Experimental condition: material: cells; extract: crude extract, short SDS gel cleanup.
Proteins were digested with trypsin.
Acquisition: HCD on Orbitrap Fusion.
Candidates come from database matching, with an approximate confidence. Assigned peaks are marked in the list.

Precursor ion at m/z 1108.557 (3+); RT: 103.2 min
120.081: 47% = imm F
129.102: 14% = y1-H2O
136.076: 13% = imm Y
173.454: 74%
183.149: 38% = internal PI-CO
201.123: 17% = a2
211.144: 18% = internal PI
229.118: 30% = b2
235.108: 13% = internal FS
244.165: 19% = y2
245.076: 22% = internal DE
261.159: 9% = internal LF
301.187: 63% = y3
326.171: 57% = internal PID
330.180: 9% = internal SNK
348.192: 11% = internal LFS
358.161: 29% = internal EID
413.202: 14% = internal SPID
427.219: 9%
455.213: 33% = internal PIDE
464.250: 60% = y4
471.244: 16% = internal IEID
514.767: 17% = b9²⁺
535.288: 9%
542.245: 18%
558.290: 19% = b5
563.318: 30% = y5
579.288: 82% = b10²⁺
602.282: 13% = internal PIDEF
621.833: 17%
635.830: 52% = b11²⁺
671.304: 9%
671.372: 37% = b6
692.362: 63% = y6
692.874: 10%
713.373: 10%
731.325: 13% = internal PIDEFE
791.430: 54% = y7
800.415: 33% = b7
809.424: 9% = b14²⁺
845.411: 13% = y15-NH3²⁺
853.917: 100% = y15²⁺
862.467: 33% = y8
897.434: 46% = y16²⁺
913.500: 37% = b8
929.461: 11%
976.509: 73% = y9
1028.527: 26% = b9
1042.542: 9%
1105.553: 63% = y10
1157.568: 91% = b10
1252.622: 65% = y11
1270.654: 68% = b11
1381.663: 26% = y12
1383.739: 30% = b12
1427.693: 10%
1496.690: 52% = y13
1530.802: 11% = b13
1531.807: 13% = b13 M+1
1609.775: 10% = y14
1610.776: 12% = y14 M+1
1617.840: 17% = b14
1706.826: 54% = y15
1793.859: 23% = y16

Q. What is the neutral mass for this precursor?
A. Taking the proton mass 1.00728 off the m/z and then multiplying by 3 gives 3322.649 Da.

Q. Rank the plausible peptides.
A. VESNKIEIDEILFSPIDEFENAVEVYGPK (confident)